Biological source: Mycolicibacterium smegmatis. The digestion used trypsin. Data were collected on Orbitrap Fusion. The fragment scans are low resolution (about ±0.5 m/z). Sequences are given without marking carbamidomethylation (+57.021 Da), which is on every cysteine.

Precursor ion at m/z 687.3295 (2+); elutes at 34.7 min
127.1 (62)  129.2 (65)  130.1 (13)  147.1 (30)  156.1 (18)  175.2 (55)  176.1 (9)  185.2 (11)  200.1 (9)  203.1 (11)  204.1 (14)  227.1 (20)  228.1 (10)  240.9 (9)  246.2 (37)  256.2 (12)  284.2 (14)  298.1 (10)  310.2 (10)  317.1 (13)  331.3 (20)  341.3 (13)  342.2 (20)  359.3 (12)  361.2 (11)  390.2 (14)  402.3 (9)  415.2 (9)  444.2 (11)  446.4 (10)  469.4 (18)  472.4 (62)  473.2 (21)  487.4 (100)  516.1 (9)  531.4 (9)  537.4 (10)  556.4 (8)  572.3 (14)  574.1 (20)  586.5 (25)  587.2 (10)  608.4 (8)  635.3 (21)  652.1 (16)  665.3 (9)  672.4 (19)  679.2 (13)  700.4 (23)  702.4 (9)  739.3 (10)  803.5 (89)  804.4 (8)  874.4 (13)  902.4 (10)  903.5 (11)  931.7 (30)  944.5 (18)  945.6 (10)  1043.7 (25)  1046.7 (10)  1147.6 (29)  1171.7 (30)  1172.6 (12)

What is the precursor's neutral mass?
1372.644 Da, which is the difference m/z − 1.00728 multiplied by 2.

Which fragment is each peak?
129.2 [y1-H2O] | 147.1 [y1] | 175.2 [a2] | 203.1 [b2] | 246.2 [y2] | 317.1 [b4] | 402.3 [a5] | 415.2 [y7(2+)] | 472.4 [y4] | 473.2 [y4 M+1] | 586.5 [y11(2+)] | 635.3 [y5] | 652.1 [y12(2+)] | 739.3 [b8] | 874.4 [a9] | 902.4 [b9] | 944.5 [y8] | 945.6 [y8 M+1] | 1171.7 [y11] | 1172.6 [y11 M+1]

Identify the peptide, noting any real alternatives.
AMGGIDGHYPEVK
Match confidence: secure, 99%

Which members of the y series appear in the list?
y1, y2, y4, y5, y7, y8, y11 and y12.

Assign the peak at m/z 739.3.
The peak at m/z 739.3 is assigned to b8, which represents the first 8 residues (AMGGIDGH), charge 1+.

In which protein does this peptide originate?
SnoaL-like domain-containing protein (MSMEI_2373, I7G6J1), residues 51 to 63; number of other genes with the same peptide: 1.